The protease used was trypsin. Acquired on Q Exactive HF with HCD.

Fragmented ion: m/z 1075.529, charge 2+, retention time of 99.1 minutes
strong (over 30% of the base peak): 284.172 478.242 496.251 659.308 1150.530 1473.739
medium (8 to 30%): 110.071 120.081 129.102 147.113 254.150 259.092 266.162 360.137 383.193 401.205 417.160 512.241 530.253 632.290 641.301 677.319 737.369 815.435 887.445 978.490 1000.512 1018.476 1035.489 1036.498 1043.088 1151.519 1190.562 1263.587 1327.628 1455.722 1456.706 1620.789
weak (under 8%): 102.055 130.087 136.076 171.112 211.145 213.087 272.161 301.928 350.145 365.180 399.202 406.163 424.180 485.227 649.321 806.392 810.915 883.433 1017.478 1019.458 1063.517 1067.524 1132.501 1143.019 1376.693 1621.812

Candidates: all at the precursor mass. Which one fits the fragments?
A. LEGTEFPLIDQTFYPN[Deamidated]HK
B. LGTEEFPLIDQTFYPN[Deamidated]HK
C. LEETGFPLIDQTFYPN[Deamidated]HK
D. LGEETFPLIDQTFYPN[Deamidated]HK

B (LGTEEFPLIDQTFYPN[Deamidated]HK).

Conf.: 0.99
Marked peaks: 147.113 (y1), 284.172 (y2), 399.202 (y3), 496.251 (y4), 659.308 (y5), 806.392 (y6), 1035.489 (y8), 1150.530 (y9), 1263.587 (y10), 1376.693 (y11), 1473.739 (y12), 737.369 (y12++), 1620.789 (y13), 810.915 (y13++), 171.112 (b2), 272.161 (b3), 401.205 (b4), 530.253 (b5), 677.319 (b6), 887.445 (b8), 129.102 (y1-H2O), 130.087 (y1-NH3), 266.162 (y2-H2O), 478.242 (y4-H2O), 1017.478 (y8-H2O), 1018.476 (y8-NH3), 1132.501 (y9-H2O), 1455.722 (y12-H2O), 1456.706 (y12-NH3), 254.150 (b3-H2O), 383.193 (b4-H2O), 512.241 (b5-H2O), 1327.628 (b12-NH3), 649.321 (a6), 211.145 (PL internal), 213.087 (PN[Deamidated] internal), 259.092 (EE internal), 350.145 (PN[Deamidated]H internal), 406.163 (EEF internal), 417.160 (GTEE internal), 102.055 (E immonium), 110.071 (H immonium), 120.081 (F immonium), 136.076 (Y immonium), 1036.498 (y8 13C)